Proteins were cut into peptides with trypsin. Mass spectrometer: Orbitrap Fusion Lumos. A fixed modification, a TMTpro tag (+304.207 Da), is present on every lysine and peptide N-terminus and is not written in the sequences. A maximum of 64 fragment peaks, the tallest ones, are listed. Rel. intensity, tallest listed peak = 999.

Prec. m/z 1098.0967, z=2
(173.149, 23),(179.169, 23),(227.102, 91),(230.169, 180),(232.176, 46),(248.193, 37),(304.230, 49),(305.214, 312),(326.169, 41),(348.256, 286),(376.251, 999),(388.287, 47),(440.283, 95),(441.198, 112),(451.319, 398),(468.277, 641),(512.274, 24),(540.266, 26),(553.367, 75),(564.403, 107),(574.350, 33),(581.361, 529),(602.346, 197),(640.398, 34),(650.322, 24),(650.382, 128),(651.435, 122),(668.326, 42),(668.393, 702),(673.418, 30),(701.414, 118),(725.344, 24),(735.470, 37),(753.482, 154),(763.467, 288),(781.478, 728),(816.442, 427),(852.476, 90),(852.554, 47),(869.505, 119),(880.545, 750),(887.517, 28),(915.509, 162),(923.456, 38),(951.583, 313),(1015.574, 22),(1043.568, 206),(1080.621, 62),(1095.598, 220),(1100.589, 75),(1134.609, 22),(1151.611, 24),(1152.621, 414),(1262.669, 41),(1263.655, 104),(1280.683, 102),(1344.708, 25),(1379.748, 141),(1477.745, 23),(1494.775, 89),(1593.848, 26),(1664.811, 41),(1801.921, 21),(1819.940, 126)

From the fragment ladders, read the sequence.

The precursor sits at m/z 1098.0967 with charge 2+, so the neutral mass is 2194.179 Da.

From a start of water plus a proton (19.018), the y ions read from the C-terminal end:
y1 451.319: +432.301 = K(+304.21)
y2 564.403: +113.084 = L/I
y3 651.435: +87.032 = S
y? 869.505: +218.070 = a gap consistent with A + M(+15.99), or M + S
y? 1095.598: +226.093 = a gap consistent with E + P
y? 1152.621: +57.023 = G
y? 1280.683: +128.062 = Q
y? 1379.748: +99.065 = V
y? 1494.775: +115.027 = D
y? 1593.848: +99.073 = V
y? 1819.940: +226.092 = a gap consistent with E + P
Whole peptide (MH+) minus the last y ion: 375.25 = A with the terminal +304.21

Take a proton (1.007) as the start and read the b series from the N-terminus:
b1 376.251: +375.244 = A with the terminal +304.21
b3 602.346: +226.095 = a gap consistent with E + P
b4 701.414: +99.068 = V
b5 816.442: +115.028 = D
b6 915.509: +99.067 = V
b7 1043.568: +128.059 = Q
b8 1100.589: +57.021 = G

These singly charged ions give only part of the sequence: A(226.095 Da)VDVQG(226.093 Da)(218.070 Da)SLK. L is written for L/I.

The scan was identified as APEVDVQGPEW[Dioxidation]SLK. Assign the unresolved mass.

The gap of 226.095 is PE, calculated 226.095.
The gap of 226.093 is PE, calculated 226.095.
The gap of 218.070 is W[Dioxidation], calculated 218.069.
The whole peptide comes to 2194.177 Da, against 2194.179 measured.

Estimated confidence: good, 90%
Peaks accounted for: 227.10: internal PE | 305.21: intact tag | 326.17: internal PEV | 348.26: a_1 | 376.25: b_1 | 441.20: internal PEVD | 451.32: y_1 | 540.27: internal PEVDV | 564.40: y_2 | 574.35: a_3 | 602.35: b_3 | 651.44: y_3 | 668.33: internal PEVDVQ | 673.42: a_4 | 701.41: b_4 | 816.44: b_5 | 852.48: y_4-NH3 | 869.51: y_4 | 887.52: a_6 | 915.51: b_6 | 1015.57: a_7 | 1043.57: b_7 | 1095.60: y_6 | 1100.59: b_8 | 1134.61: y_7-H2O | 1152.62: y_7 | 1262.67: y_8-H2O | 1263.66: y_8-NH3 | 1280.68: y_8 | 1379.75: y_9 | 1477.75: y_10-NH3 | 1494.78: y_10 | 1593.85: y_11 | 1801.92: y_13-H2O | 1819.94: y_13